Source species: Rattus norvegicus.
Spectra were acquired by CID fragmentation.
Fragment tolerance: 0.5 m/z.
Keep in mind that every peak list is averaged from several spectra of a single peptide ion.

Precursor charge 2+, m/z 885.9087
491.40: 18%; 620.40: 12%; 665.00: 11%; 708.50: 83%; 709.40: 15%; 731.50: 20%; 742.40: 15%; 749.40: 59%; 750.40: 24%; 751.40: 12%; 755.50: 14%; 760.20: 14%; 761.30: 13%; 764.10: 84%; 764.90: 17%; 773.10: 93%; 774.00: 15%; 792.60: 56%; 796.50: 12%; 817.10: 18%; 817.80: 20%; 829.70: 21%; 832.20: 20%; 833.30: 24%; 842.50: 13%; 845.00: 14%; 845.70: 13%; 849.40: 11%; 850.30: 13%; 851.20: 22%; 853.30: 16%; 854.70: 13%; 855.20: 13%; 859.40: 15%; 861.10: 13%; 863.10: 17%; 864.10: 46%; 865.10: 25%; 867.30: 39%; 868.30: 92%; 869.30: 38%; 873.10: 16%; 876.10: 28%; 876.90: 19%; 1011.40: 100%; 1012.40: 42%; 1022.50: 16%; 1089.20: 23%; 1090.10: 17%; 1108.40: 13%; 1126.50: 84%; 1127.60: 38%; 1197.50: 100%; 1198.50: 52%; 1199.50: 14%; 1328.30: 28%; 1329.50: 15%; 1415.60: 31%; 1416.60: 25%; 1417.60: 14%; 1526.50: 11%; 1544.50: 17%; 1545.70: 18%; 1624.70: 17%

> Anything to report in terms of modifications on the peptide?
No, there is none to report.

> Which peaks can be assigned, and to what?
| m/z | ion |
|---|---|
| 491.40 | y4 |
| 620.40 | y5 +E |
| 749.40 | y6 +E |
| 1011.40 | y8 +FD |
| 1126.50 | y9 +D |
| 1197.50 | y10 +A |
| 665.00 | y11^2 +M |
| 1415.60 | y12 +S |
| 708.50 | y12^2 |
| 1544.50 | y13 +E |
| 773.10 | y13^2 |
| 760.20 | b7 |
| 1022.50 | b9 +FD |
| 755.50 | b13^2 |
| 1624.70 | b14 +D |
| 742.40 | b7-18 |
| 750.40 | y6 isotope |
| 1012.40 | y8 isotope |
| 1127.60 | y9 isotope |
| 1198.50 | y10 isotope |
| 1416.60 | y12 isotope |
| 1545.70 | y13 isotope |

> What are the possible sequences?
LIESMADFDEETKDK
Probability: 0.99

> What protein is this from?
2-amino-3-carboxymuconate-6-semialdehyde decarboxylase (Acmsd, Q8R5M5), residues 304 to 318.

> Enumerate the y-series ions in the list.
y4, y5, y6, y8, y9, y10, y11, y12 and y13.